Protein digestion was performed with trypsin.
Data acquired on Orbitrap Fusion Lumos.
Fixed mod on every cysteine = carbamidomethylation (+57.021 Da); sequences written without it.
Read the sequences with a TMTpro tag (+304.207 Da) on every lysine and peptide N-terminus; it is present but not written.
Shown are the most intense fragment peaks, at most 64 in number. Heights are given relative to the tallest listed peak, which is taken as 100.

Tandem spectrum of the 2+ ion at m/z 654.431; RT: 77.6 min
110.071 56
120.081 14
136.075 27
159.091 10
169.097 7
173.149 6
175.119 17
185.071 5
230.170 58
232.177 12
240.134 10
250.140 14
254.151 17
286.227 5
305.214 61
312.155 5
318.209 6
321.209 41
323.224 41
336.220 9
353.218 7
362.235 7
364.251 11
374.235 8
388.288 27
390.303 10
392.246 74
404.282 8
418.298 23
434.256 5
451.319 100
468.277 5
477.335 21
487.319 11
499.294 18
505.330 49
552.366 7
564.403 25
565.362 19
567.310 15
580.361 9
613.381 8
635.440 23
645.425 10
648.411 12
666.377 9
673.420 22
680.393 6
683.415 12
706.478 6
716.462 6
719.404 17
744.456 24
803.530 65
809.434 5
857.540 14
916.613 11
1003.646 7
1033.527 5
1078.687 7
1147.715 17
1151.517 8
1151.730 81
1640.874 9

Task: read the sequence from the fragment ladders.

The precursor m/z of 654.431 at charge 2+ translates to a neutral mass of 1306.847 Da.

The y series is read from the C-terminus and starts from water plus a proton (19.018):
y1 451.319: +432.301 = K(+304.21)
y2 564.403: +113.084 = L/I
y3 635.440: +71.037 = A
y4 706.478: +71.038 = A
y5 803.530: +97.052 = P
y6 916.613: +113.083 = L/I
Remaining mass between the last y ion and MH+: 391.24 = S with the terminal +304.21

Beginning at a proton (1.007), read the b ions from the N-terminus:
b1 392.246: +391.239 = S with the terminal +304.21
b2 505.330: +113.084 = L/I
b4 673.420: +168.090 = a gap that could be A + P
b5 744.456: +71.036 = A
b6 857.540: +113.084 = L/I
Whole peptide (MH+, less water) minus the last b ion: 432.30 = K(+304.21)

The match is the peptide SLPAALK. Its calculated mass is 1306.847 Da. The mass differences alone cannot distinguish L from I.

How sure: 0.99
Assigned peaks: y1 (451.319), b1 (392.246), y5 (803.530), cleaved tag (305.214), b2 (505.330), y2 (564.403), b5 (744.456), y3 (635.440), b4 (673.420), a2 (477.335), b6 (857.540), a1 (364.251), b2-H2O (487.319), y6 (916.613), internal-PAA (240.134), prec-H2O++ (645.425), internal-LPAA (353.218), y4 (706.478), a5 (716.462)